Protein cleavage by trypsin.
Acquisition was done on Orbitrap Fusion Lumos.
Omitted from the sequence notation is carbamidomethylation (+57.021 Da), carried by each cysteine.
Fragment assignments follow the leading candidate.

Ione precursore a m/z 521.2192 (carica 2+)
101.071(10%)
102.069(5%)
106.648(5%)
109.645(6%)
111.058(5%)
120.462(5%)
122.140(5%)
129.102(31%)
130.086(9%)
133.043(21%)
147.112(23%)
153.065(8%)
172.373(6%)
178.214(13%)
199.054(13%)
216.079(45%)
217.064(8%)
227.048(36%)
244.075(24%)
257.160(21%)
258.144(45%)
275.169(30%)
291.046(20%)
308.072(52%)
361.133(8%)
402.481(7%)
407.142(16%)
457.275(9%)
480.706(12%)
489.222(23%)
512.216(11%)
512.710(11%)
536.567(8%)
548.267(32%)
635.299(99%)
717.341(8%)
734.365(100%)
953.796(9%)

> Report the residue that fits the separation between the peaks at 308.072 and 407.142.
The step is 99.070; valine (V) has residue mass 99.068 and matches it.

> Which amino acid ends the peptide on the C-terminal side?
Lysine, symbol K.

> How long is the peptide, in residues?
Residue count: 9.

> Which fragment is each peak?
147.112 y1+, 275.169 y2+, 548.267 y5+, 635.299 y6+, 734.365 y7+, 308.072 b2+, 407.142 b3+, 129.102 y1-H2O+, 130.086 y1-NH3+, 257.160 y2-H2O+, 258.144 y2-NH3+, 717.341 y7-NH3+, 244.075 b2-CH4SO+, 133.043 a1+, 489.222 prec-CH4SO++, 512.216 prec-H2O++, 512.710 prec-NH3++, 361.133 SGSE internal, 101.071 Imm-Q

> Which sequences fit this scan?
CM[Oxidation]VSGSEQK
Assignment confidence: very strong
Could also be: none close